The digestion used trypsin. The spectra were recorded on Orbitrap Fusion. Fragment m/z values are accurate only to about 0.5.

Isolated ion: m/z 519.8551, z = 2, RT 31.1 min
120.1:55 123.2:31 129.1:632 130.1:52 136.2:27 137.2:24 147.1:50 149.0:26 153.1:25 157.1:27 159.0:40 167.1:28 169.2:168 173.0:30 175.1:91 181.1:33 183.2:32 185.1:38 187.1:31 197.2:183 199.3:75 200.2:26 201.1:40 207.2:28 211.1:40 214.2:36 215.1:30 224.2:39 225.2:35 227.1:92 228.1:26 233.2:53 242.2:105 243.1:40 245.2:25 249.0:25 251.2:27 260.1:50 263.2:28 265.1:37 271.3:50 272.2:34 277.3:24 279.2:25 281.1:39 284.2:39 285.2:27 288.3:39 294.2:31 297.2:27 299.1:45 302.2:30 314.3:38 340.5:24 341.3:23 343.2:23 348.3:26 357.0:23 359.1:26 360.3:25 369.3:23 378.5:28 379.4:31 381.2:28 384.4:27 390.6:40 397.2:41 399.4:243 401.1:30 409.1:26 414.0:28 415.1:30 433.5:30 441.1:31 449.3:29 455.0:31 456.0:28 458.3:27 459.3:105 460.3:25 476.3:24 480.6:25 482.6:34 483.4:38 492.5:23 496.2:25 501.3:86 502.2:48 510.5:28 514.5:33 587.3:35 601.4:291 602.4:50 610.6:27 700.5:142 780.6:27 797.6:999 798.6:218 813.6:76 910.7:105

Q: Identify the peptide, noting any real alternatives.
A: KLPVSIILR
Reliability: high, 99%
Other possibilities: none close

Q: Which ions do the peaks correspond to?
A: 157.1 [y1-18], 175.1 [y1], 214.2 [a2], 224.2 [b2-18], 242.2 [b2], 288.3 [y2], 399.4 [y7^2], 514.5 [y4], 601.4 [y5], 602.4 [y5 13C], 700.5 [y6], 780.6 [y7-17], 797.6 [y7], 798.6 [y7 13C], 910.7 [y8]

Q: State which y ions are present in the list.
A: y1, y2, y4, y5, y6, y7 and y8.

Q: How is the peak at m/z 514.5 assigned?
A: m/z 514.5 is labelled y4, which refers to the last 4 residues (IILR), charge 1+.